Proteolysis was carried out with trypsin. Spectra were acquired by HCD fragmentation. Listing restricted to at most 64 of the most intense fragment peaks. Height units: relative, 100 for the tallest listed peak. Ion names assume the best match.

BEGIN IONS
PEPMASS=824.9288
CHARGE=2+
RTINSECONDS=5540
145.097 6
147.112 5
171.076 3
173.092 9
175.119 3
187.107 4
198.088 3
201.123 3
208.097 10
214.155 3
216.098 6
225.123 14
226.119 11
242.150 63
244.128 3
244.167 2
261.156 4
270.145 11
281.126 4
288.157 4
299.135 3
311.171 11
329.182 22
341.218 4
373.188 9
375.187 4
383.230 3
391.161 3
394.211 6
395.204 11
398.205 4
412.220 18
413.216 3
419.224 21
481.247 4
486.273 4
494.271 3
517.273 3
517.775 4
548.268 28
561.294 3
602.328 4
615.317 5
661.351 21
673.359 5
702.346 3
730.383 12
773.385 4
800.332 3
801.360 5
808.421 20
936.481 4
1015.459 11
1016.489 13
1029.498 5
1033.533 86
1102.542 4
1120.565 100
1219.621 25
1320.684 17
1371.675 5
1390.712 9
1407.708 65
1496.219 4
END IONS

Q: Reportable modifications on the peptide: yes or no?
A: Negative.

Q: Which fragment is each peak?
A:
147.112	y1
187.107	internal-VS
198.088	internal-QS-18
201.123	internal-TV
214.155	a2
216.098	internal-QS
225.123	b2-17
226.119	internal-PQ
242.150	b2
244.128	y2-17
261.156	y2
270.145	internal-STV-18
288.157	internal-STV
311.171	b3-18
329.182	b3
373.188	internal-PQF
375.187	internal-STVS
412.220	b4-18
419.224	y4
486.273	internal-PQFL
517.273	y9^2+
517.775	y9^2+ iso1
548.268	y5
615.317	internal-PQFLE
661.351	y6
808.421	y7
936.481	y8
1033.533	y9
1102.542	y10-18
1120.565	y10
1219.621	y11
1320.684	y12
1371.675	b13-17
1407.708	y13

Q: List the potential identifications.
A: LQSTVSPQFLEGTNK - firm, 99%

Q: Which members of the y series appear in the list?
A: y1, y2, y4, y5, y6, y7, y8, y9, y10, y11, y12 and y13.

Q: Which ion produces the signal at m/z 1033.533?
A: The ion at m/z 1033.533 is y9, corresponding to the last 9 residues (PQFLEGTNK), charge 1+.

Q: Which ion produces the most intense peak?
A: That's y10 at m/z 1120.565, in other words the last 10 residues (SPQFLEGTNK), charge 1+.

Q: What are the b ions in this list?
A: b2 and b3.